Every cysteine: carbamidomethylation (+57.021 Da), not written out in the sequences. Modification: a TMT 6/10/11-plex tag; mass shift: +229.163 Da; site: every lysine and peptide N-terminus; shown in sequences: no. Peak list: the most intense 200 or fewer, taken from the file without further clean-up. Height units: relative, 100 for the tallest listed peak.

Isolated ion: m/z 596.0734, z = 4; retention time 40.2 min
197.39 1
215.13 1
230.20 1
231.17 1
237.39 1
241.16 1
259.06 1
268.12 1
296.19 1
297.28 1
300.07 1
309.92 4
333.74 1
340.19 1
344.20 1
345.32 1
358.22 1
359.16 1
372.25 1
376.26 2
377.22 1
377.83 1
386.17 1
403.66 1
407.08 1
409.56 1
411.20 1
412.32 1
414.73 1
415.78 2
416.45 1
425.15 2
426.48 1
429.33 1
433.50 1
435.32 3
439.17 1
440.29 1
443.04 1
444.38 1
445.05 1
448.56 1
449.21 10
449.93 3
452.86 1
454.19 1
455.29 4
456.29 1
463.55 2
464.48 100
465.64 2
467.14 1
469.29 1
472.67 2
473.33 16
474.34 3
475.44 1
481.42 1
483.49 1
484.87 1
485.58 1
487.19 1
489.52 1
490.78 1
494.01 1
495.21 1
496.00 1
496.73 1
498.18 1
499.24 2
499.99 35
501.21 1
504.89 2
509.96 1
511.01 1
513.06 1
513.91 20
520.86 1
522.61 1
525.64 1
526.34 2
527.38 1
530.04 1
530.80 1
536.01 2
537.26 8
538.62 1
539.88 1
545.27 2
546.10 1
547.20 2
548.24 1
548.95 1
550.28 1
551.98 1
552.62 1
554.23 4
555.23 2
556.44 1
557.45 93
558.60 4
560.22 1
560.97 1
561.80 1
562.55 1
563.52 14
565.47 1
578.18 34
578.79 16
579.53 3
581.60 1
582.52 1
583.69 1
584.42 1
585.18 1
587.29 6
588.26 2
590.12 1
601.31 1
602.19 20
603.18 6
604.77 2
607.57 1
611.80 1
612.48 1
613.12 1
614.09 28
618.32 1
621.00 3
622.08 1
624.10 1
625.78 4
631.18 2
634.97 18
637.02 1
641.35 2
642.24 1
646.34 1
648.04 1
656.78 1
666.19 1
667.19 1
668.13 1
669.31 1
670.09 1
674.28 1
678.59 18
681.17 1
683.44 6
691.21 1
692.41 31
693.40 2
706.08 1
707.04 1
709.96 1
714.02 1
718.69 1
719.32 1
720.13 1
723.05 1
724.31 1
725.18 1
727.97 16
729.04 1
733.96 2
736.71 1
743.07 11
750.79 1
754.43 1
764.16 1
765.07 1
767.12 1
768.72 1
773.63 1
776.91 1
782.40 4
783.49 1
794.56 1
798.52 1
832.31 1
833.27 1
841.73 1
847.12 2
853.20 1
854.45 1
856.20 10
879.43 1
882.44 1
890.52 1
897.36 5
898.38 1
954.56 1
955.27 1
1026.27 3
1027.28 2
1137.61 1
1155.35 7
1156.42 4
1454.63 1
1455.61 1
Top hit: NEEPS(-h2o)EEEIDAPKPK
Assignment confidence: more likely than not
Next best: NEEPSE(-h2o)EEIDAPKPK (less likely)
The fragments leave the site open.
From protein: Nucleolar RNA helicase 2 (DDX21, Q9NR30); Residues: 117-131; Species: Homo sapiens
Fragment matches for the leading candidate: y3^2 415.78, b6^2 449.21, y4^2 464.48, y2 473.33, y2+i 474.34, y5^2 499.99, b7^2 513.91, y6^2 557.45, b8^2 578.18, b3 602.19, b3+i 603.18, y7^2 614.09, b9-18^2 625.78, b9^2 634.97, y8^2 678.59, b10-18^2 683.44, b10^2 692.41, b11^2 727.97, y9^2 743.07, b6 897.36, b6+i 898.38, b7 1026.27, b7+i 1027.28, b8 1155.35, b8+i 1156.42

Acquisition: This one is from Homo sapiens. Protein cleavage by trypsin. Peptides were fragmented with CID and the spectra were recorded on Orbitrap Fusion Lumos. Fragments were measured at unit resolution, so match them within 0.5 m/z.